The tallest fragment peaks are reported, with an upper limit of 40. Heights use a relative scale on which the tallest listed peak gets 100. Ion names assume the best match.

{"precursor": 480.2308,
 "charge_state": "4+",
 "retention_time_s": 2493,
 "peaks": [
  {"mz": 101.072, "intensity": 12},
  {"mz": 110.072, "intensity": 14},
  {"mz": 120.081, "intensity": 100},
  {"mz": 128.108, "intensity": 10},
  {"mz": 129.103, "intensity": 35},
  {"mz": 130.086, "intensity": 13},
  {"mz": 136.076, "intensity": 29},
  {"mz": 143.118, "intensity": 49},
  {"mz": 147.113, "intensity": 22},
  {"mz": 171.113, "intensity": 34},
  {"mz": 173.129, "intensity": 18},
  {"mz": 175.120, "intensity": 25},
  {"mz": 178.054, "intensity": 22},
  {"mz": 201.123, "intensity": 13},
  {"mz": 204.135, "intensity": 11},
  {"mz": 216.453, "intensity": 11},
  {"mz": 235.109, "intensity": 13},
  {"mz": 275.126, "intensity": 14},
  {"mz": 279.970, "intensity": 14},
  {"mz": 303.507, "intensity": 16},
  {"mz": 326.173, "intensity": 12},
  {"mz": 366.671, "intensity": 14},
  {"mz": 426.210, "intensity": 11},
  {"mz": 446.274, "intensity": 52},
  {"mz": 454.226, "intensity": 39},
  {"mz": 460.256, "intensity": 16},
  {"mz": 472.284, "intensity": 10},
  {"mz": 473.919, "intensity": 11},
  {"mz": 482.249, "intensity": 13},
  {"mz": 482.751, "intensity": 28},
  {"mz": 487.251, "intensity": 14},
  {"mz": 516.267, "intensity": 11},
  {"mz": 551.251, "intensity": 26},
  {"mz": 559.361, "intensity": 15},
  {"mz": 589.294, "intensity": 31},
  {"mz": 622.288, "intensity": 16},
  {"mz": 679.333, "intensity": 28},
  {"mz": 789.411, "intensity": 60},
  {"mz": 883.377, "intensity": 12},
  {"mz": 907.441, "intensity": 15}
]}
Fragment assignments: 101.072 is immonium Q, 110.072 is immonium H, 120.081 is immonium F, 129.103 is y1-H2O, 130.086 is y1-NH3, 136.076 is immonium Y, 147.113 is y1, 204.135 is y2, 275.126 is b2, 366.671 is y7-H2O²⁺, 454.226 is b8²⁺, 487.251 is y5-CH4SO, 516.267 is b5, 551.251 is y5, 622.288 is y6, 679.333 is b6, 907.441 is b8
Candidates, best first: {"HHIAGYLDFNQAAM[Oxidation]EGK": "99%"}
PTMs: oxidation on M14 | Formula: C84H124N24O26S | Monoisotopic mass: 1916.8839 Da | Error: +5.3 ppm | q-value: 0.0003 | Neutral mass: 1916.894 Da

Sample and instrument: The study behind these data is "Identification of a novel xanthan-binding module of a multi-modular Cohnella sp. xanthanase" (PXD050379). The sample derives from Cohnella sp. Digestion was done with trypsin. Instrument and fragmentation method: Q Exactive HF, HCD.